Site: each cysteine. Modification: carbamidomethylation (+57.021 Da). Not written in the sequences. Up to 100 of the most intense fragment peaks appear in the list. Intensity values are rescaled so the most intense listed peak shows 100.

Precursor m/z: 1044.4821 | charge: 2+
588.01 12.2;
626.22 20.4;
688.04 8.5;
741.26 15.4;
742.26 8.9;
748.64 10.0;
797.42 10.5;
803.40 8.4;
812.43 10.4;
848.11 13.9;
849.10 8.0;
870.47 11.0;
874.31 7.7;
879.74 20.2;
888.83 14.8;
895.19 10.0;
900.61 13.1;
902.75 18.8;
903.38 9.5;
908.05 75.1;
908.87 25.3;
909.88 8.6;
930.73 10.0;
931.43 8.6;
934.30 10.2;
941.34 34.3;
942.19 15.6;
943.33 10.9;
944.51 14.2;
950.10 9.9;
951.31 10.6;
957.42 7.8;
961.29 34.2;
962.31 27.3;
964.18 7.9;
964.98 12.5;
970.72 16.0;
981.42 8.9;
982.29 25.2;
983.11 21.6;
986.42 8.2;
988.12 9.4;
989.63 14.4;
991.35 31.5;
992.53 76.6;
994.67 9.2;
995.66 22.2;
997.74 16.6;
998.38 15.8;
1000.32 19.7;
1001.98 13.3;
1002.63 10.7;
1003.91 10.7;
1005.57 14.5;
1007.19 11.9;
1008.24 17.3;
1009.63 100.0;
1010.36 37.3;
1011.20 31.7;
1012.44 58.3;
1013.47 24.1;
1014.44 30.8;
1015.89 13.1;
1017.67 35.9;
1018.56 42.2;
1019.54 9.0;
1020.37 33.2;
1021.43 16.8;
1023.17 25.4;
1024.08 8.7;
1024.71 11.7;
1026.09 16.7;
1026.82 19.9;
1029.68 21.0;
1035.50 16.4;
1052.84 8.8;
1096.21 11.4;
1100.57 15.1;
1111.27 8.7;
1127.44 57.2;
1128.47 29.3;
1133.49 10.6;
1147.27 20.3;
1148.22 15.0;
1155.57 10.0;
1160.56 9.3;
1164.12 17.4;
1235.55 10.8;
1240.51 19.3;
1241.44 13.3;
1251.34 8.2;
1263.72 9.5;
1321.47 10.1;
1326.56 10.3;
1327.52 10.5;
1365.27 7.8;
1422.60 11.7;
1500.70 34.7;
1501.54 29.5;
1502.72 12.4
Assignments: 626.22 = y5, 741.26 = y6, 941.34 = y8, 1127.44 = y9, 1240.51 = y10, 1500.70 = y12, 908.05 = y15^2, 964.18 = y16^2, 588.01 = b5, 848.11 = b7, 961.29 = b8, 1147.27 = b9, 1035.50 = p-H2O^2, 742.26 = y6 13C, 849.10 = b7 13C, 942.19 = y8 13C, 1128.47 = y9 13C, 1148.22 = b9 13C, 1241.44 = y10 13C, 1501.54 = y12 13C
Sequence: CLGPCPYIWSLDTQYSK
Match probability: 99%
Alternative assignments: none close
Specificity: one end was not made by the enzyme
Residues whose order the peaks leave open: G3-C5, P6-Y7, S10-L11, T13-K17

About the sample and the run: The sample was digested using trypsin. The data were collected using CID fragmentation. Expect fragment mass errors of up to 0.5 m/z.